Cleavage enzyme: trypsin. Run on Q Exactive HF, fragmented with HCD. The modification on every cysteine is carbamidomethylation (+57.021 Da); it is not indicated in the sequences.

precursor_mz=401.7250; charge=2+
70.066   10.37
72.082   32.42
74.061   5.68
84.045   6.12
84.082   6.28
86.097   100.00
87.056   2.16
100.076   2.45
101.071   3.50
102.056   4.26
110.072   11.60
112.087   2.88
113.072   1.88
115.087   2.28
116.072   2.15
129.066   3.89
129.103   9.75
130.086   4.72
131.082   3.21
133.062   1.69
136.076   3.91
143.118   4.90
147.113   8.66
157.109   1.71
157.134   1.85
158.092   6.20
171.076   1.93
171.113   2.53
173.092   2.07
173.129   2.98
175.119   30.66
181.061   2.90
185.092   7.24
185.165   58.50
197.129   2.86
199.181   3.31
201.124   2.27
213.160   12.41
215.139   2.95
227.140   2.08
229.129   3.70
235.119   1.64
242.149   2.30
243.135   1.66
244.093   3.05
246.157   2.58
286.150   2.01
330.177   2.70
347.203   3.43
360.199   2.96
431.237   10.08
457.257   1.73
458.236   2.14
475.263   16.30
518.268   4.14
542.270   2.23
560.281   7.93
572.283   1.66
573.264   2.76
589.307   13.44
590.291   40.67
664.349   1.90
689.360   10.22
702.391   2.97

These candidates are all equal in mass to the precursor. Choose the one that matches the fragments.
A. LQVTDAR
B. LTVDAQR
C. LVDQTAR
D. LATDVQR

Candidate C: LVDQTAR.

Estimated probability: 0.99
Peak labels:
mz,ion
175.12,y1
246.16,y2
347.20,y3
475.26,y4
590.29,y5
689.36,y6
213.16,b2
157.11,y1-H2O
158.09,y1-NH3
229.13,y2-NH3
330.18,y3-NH3
457.26,y4-H2O
458.24,y4-NH3
572.28,y5-H2O
573.26,y5-NH3
185.17,a2
173.09,int(TA)
244.09,int(DQ)
72.08,immonium V
74.06,immonium T
84.05,immonium Q-NH3
86.10,immonium L/I
101.07,immonium Q
112.09,immonium R-NH3